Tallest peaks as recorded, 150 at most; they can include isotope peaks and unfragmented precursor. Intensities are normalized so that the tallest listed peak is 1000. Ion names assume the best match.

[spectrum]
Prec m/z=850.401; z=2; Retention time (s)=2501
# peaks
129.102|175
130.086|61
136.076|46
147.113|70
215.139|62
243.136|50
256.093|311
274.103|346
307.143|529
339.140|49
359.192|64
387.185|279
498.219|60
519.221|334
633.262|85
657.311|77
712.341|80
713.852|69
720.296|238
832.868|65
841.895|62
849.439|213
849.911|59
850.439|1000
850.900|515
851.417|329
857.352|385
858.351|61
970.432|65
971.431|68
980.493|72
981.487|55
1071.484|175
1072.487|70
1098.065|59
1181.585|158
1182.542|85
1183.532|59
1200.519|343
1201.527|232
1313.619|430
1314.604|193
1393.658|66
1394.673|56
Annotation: 147.11 -> y1, 307.14 -> y2, 519.22 -> y4, 633.26 -> y5, 720.30 -> y6, 857.35 -> y7, 970.43 -> y8, 1071.48 -> y9, 1200.52 -> y10, 1313.62 -> y11, 657.31 -> y11++, 713.85 -> y12++, 274.10 -> b3, 387.19 -> b4, 980.49 -> b9, 1181.59 -> b11, 1393.66 -> b13, 129.10 -> y1-H2O, 130.09 -> y1-NH3, 256.09 -> b3-H2O, 712.34 -> b7-H2O, 359.19 -> a4, 841.90 -> p-NH3++, 215.14 -> internal-TL, 339.14 -> internal-HSN, 858.35 -> y7 iso1, 971.43 -> y8 iso1, 1072.49 -> y9 iso1, 1201.53 -> y10 iso1
Call: GSEILETLHSNPDC[Carbamidomethyl]K (confidence 99%)
Formula: C70H114N20O27S | Monoisotopic mass: 1698.7883 Da | Bond coverage: 11 of 14 | Source protein: 26S proteasome non-ATPase regulatory subunit 6 (100123673, A0A7M7LK01) | Taxon: Nasonia vitripennis | Observed mass: 1698.787 Da | Order taken from the database: G1-E3, P12-D13

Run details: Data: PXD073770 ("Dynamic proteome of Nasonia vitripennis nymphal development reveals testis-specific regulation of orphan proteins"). The sample under study is from Nasonia vitripennis. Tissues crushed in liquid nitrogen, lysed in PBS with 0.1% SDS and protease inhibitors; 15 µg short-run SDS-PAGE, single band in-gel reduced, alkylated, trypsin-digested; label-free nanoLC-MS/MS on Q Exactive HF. The peptides result from digestion with trypsin. Acquisition instrument: Q Exactive HF.